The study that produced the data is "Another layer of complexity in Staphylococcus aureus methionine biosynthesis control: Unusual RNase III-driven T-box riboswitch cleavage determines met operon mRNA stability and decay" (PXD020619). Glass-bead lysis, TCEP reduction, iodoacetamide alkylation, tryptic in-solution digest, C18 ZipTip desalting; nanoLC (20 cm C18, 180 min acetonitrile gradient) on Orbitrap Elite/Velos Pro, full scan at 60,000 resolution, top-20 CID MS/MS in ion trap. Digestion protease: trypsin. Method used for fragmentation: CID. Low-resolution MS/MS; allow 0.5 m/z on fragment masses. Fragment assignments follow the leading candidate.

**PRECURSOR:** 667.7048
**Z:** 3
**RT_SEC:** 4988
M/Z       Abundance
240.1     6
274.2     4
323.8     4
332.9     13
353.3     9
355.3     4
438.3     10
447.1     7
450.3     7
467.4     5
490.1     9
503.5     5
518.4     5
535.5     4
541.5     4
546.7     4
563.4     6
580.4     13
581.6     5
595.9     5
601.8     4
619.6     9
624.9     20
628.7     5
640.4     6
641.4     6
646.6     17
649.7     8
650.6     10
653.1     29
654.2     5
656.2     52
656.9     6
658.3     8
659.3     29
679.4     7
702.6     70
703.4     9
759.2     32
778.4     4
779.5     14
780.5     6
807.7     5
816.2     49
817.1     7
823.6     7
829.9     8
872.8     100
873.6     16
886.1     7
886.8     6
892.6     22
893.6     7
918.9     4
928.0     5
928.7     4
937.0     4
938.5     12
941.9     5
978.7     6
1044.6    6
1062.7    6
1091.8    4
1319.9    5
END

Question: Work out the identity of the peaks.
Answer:
240.1 → b2-18
332.9 → y5^2+
353.3 → b3-18
438.3 → y3
467.4 → b4-18
490.1 → b9-18^2+
503.5 → y8^2+
580.4 → b5-18
581.6 → b5-18 iso1
595.9 → y10^2+
624.9 → y16^3+
653.1 → y11^2+
679.4 → b6-18
702.6 → y12^2+
759.2 → y13^2+
779.5 → y6
780.5 → y6 iso1
816.2 → y14^2+
872.8 → y15^2+
892.6 → y7
893.6 → y7 iso1
1044.6 → y9-18
1062.7 → y9
1319.9 → b12-18

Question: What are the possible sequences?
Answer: EKLNIVNQGLLDPEKYK (99%)

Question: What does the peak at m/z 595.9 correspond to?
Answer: The identity of the m/z 595.9 peak is y10^2+: the last 10 residues (QGLLDPEKYK), charge 2+.

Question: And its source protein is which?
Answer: UPF0435 protein SAV1880 (SAV1880, Q99T01), residues 14 to 30.

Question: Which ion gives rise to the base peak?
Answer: The m/z 872.8 peak is y15^2+, meaning the last 15 residues (LNIVNQGLLDPEKYK), charge 2+.

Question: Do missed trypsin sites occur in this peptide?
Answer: Number missed: 2, directly after K2 and K15.